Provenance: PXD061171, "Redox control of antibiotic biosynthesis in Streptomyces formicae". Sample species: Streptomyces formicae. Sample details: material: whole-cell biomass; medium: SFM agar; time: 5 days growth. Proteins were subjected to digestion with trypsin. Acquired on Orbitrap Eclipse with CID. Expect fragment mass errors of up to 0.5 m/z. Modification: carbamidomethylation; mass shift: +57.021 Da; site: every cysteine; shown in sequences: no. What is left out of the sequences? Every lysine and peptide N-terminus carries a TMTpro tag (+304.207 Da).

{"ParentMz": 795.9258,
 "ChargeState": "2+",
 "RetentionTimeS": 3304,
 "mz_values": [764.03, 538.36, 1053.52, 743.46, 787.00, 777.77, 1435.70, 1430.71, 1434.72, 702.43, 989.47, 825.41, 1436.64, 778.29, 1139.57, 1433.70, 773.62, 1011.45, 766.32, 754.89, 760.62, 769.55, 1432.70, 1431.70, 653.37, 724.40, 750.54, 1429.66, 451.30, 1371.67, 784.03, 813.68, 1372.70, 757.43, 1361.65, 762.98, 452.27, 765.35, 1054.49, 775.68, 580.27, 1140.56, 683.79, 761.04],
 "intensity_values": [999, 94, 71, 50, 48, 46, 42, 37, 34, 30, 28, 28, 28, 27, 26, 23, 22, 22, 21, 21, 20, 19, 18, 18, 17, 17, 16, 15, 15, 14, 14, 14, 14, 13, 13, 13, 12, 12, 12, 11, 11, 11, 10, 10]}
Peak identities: 451.30 [y1], 538.36 [y2], 653.37 [y3], 766.32 [b4], 787.00 [prec-H2O++], 825.41 [y5], 1011.45 [y6], 1053.52 [b7], 1054.49 [b7 iso1], 1139.57 [y8]
Peptide candidates:
  M(ox)GAWTADSK - 90%
Elemental formula: C57[13C]14H113N13[15N]4O21S | Precursor error: +0.1 ppm | Matched intensity: 17% | Bonds covered: 6 of 8 | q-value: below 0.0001 | Organism: Streptomyces formicae | Neutral mass: 1589.837 Da